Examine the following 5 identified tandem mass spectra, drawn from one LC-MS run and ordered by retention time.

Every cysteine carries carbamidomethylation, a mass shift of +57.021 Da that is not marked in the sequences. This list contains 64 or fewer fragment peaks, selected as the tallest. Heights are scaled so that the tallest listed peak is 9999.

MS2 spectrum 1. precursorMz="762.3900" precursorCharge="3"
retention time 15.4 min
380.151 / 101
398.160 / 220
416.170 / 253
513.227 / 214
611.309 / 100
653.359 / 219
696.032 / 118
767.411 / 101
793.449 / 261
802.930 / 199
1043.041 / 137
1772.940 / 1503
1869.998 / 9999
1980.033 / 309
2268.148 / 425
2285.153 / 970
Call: EASQPPAAVEPEASKPAAPAAPAK
Confidence: probable
Modifications: none
Precursor error: -9.5 ppm
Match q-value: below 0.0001
Taxon: Periconia digitata
Peak assignments: 398.160 b4-H2O+, 416.170 b4+, 513.227 b5+, 653.359 y14++, 767.411 y16++, 793.449 y9+, 802.930 y17++, 1043.041 y22++, 1772.940 y19+, 1869.998 y20+, 1980.033 y21-H2O+, 2285.153 prec+

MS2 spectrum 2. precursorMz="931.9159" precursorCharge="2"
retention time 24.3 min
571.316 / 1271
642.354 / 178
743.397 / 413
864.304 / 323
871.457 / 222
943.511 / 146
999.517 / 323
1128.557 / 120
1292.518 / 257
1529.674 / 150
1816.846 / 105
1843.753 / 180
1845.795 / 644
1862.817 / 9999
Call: WFDDGNEGAQTAPTTPR
Confidence: probable
Modifications: none
Precursor error: -3.1 ppm
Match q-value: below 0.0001
Taxon: Periconia digitata
Peak assignments: 571.316 y5+, 642.354 y6+, 743.397 y7+, 864.304 b7+, 871.457 y8+, 999.517 y10+, 1128.557 y11+, 1292.518 b12+, 1529.674 y15+, 1862.817 prec+

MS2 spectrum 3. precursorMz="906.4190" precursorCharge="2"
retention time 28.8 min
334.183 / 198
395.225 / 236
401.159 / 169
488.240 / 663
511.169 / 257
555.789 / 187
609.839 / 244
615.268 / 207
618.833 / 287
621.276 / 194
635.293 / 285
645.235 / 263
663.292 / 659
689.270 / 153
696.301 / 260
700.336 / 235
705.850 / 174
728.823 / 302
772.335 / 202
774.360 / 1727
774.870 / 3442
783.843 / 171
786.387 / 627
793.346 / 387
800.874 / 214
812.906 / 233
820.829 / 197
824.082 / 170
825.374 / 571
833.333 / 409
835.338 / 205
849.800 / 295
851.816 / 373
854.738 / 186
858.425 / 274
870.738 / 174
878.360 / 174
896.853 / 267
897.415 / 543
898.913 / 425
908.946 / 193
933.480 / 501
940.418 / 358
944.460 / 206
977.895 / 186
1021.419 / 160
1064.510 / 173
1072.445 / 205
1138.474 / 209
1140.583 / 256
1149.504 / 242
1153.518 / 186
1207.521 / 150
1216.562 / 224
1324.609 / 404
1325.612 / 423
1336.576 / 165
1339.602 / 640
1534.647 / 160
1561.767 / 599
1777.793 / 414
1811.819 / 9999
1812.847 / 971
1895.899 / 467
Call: YTPSDVSEFQGLPESR
Confidence: probable
Modifications: none
Precursor error: -7.7 ppm
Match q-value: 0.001
Taxon: Periconia digitata
Peak assignments: 488.240 y4+, 635.293 a6+, 663.292 b6+, 774.360 y14++, 897.415 prec-H2O++, 933.480 y8+, 1324.609 b12+, 1325.612 b12+ isotope, 1811.819 prec+

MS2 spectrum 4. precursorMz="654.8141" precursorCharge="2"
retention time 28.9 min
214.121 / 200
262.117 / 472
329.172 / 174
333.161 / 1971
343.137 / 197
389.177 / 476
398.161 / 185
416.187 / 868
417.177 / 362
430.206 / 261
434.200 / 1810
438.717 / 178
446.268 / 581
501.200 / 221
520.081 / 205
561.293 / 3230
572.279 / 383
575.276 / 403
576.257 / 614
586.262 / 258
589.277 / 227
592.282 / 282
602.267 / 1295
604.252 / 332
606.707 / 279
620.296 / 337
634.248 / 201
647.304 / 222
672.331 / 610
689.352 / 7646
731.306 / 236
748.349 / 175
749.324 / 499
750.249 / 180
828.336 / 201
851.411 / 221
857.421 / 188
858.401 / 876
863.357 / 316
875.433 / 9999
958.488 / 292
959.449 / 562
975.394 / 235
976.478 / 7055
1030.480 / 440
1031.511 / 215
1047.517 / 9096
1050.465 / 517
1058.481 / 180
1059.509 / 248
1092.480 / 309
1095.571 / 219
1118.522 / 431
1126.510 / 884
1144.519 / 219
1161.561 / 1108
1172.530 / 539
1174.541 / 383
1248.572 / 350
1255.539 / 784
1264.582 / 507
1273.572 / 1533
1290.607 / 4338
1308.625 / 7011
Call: FNATWQDITGR
Confidence: secure
Modifications: none
Precursor error: -9.3 ppm
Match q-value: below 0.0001
Taxon: Periconia digitata
Peak assignments: 262.117 b2+, 416.187 b4-H2O+, 417.177 b4-NH3+, 434.200 b4+, 446.268 y4+, 561.293 y5+, 572.279 y10-H2O++, 602.267 b5-H2O+, 672.331 y6-NH3+, 689.352 y6+, 731.306 b6-NH3+, 857.421 y7-H2O+, 858.401 y7-NH3+, 863.357 b7+, 875.433 y7+, 959.449 y8-NH3+, 976.478 y8+, 1030.480 y9-NH3+, 1047.517 y9+, 1144.519 y10-NH3+, 1161.561 y10+, 1308.625 prec+

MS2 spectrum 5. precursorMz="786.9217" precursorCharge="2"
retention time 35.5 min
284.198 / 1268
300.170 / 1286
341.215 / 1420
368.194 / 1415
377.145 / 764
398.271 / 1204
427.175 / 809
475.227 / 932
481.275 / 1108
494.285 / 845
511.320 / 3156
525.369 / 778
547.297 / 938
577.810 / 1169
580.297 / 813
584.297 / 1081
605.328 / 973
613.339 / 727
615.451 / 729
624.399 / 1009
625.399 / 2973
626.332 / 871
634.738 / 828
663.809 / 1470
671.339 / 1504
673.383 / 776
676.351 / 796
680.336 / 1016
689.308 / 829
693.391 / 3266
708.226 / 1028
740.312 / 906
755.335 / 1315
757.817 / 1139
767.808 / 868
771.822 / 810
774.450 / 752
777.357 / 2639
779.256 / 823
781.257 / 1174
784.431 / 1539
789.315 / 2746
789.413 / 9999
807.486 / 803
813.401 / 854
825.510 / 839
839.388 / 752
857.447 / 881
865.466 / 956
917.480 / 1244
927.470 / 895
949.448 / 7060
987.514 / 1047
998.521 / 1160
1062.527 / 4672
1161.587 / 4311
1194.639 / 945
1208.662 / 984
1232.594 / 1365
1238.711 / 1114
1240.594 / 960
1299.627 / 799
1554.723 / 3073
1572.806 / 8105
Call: INIAVICPPDIYGK
Confidence: probable
Modifications: only the fixed ones
Precursor error: -5.9 ppm
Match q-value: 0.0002
Taxon: Periconia digitata
Peak assignments: 341.215 b3+, 475.227 y8++, 494.285 b5-NH3+, 511.320 b5+, 624.399 b6+, 784.431 b7+, 789.413 y7+, 949.448 y8+, 1062.527 y9+, 1161.587 y10+

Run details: Species: Periconia digitata. Proteomic data were generated to support genome annotation of the fungus Periconia digitata, grown in several liquid media. Mycelium proteins were extracted sequentially with different buffers and analysed by LC-MS/MS. Recorded for this sample: strain: Y3 (CNCM I-4278); material: mycelium. Digestion protease: trypsin. Run on timsTOF Pro.